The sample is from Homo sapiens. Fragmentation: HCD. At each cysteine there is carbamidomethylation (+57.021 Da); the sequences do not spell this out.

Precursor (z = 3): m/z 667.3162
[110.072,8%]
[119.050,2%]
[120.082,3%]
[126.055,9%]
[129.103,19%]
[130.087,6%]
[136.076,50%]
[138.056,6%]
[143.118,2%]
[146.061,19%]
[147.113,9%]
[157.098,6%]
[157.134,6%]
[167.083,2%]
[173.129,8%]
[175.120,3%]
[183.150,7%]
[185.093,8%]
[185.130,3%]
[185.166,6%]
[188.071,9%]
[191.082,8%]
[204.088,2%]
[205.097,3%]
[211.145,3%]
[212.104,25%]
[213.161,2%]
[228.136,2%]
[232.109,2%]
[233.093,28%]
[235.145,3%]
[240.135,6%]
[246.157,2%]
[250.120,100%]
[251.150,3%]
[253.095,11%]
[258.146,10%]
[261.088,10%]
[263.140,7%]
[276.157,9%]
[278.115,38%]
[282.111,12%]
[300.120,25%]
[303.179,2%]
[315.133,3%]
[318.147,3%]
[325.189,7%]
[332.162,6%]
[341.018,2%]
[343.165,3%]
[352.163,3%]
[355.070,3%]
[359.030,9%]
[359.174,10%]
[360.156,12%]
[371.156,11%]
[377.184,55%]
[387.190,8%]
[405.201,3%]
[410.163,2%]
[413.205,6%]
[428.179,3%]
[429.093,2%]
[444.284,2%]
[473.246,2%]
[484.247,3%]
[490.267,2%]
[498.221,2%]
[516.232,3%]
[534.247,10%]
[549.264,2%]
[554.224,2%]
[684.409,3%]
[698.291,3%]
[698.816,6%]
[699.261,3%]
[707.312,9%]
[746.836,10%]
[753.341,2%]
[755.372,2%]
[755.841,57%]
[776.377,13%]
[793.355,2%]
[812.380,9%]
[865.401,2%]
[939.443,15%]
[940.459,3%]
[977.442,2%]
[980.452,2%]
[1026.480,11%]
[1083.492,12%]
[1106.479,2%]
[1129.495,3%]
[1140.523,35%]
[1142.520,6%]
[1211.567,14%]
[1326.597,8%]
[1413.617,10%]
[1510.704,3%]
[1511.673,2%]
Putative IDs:
1. NYVLPSDAGGSYKEEEKN 99%
Elemental formula: C86H130N22O33
Theoretical neutral mass: 1998.9171 Da
Precursor mass error: +4.8 ppm
Share of listed intensity explained: 66%
Organism: Homo sapiens
Residues whose order the peaks leave open: N1-Y2, K13-N18
Peaks accounted for:
* 136.08 = imm. Y
* 157.10 = int(PS-CO)
* 167.08 = int(PS-H2O)
* 183.15 = int(LP-CO)
* 185.09 = int(PS)
* 185.17 = int(VL-CO)
* 211.15 = int(LP)
* 213.16 = int(VL)
* 235.15 = int(YV-CO)
* 240.14 = int(KE-H2O)
* 250.12 = a2
* 258.15 = int(KE)
* 261.09 = b2-NH3
* 263.14 = int(YV)
* 278.12 = b2
* 282.11 = int(PSD-H2O)
* 300.12 = int(PSD)
* 359.17 = b3-H2O
* 360.16 = b3-NH3
* 371.16 = int(PSDA)
* 377.18 = b3
* 387.19 = int(KEE)
* 413.21 = int(LPSD)
* 428.18 = int(PSDAG)
* 473.25 = b4-NH3
* 490.27 = b4
* 516.23 = int(KEEE)
* 707.31 = y13^2
* 746.84 = y14-H2O^2
* 755.84 = y14^2
* 776.38 = y6
* 812.38 = y15^2
* 939.44 = y7
* 1026.48 = y8
* 1083.49 = y9
* 1140.52 = y10
* 1211.57 = y11
* 1326.60 = y12
* 1413.62 = y13